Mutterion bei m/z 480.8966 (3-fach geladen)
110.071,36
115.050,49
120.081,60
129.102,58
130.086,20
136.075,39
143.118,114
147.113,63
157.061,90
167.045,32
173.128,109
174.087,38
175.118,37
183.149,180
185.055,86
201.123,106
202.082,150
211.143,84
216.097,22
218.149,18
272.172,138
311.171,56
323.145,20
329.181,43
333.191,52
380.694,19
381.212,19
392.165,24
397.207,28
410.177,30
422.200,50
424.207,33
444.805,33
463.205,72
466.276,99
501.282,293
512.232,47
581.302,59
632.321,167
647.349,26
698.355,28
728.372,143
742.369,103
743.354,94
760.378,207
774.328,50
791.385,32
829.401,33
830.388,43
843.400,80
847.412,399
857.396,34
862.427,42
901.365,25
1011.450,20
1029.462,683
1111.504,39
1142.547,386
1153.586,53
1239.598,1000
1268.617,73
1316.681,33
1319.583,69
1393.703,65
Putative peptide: SNPLGEDFDYRK (almost certain, 99%)
Backbone bonds with an ion: 8 of 11; Order taken from the database: S1-N2, G5-E6, Y10-R11
What each peak is:
- immonium F, 120.08
- y1-H2O, 129.10
- y1-NH3, 130.09
- immonium Y, 136.08
- y1, 147.11
- a2, 174.09
- internal PL-CO, 183.15
- b2-NH3, 185.06
- b2, 202.08
- internal PL, 211.14
- internal PLGE, 397.21
- y6++, 422.20
- y3, 466.28
- internal PLGED, 512.23
- y4, 581.30
- y5, 728.37
- y6, 843.40
- y8-H2O, 1011.45
- y8, 1029.46
- y9, 1142.55
- y10, 1239.60

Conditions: The digest was prepared with trypsin. Run on Orbitrap Fusion Lumos. The software merged each recognised isotope cluster into one peak at charge 1.